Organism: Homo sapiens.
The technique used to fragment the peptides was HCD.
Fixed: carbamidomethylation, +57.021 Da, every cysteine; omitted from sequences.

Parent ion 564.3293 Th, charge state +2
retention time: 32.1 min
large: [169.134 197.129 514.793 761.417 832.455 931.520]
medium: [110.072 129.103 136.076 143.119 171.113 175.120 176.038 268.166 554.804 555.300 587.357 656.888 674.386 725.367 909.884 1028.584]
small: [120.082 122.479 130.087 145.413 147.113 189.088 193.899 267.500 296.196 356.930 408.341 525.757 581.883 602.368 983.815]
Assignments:
175.120 → y1
587.357 → y5
674.386 → y6
761.417 → y7
832.455 → y8
931.520 → y9
1028.584 → y10
514.793 → y10++
197.129 → b2
296.196 → b3
169.134 → a2
143.119 → internal VA-CO
171.113 → internal VA
268.166 → internal PVA
Candidate peptides:
1) VPVASSPITTR (99%)
Modified residues: none; Chemical formula: C49H86N14O16; Calculated mass: 1126.6346 Da; Mass error: +8.4 ppm; Protein match: Cell division cycle protein 20 homolog B (CDC20B, Q86Y33); Residues: 66-76; Observed mass: 1126.644 Da